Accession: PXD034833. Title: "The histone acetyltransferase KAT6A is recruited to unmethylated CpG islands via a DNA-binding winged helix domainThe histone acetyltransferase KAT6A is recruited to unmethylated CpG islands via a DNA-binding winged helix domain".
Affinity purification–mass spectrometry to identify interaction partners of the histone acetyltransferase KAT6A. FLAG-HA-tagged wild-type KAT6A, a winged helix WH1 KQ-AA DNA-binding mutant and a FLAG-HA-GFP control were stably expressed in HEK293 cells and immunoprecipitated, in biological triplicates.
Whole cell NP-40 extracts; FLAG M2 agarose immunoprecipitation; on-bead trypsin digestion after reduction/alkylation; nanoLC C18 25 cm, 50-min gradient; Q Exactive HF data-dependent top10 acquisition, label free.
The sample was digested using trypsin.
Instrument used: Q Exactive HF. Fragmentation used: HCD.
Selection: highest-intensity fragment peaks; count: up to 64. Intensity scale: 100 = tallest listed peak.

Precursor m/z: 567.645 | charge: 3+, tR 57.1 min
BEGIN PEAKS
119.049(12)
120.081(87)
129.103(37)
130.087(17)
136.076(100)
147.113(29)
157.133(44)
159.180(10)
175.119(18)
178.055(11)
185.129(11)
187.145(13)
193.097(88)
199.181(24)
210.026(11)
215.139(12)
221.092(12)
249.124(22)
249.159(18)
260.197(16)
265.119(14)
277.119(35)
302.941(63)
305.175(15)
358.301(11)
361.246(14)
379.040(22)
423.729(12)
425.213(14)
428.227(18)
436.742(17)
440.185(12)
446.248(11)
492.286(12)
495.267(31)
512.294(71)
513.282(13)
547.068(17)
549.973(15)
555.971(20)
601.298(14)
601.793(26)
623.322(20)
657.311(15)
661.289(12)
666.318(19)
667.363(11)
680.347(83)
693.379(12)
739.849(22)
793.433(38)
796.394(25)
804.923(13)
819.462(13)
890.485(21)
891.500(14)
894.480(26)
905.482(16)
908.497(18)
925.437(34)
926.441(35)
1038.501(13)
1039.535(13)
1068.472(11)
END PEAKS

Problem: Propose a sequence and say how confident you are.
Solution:
* QLRNPPTTIGMMTLK	99%

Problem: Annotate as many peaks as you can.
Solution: 129.10 = y1-H2O | 130.09 = y1-NH3 | 147.11 = y1 | 260.20 = y2 | 305.18 = b5++ | 361.25 = y3 | 492.29 = y4 | 495.27 = b4-NH3 | 512.29 = b4 | 601.30 = internal-PTTIGM | 623.32 = y5 | 680.35 = y6 | 793.43 = y7 | 890.49 = b8-H2O | 894.48 = y8 | 908.50 = b8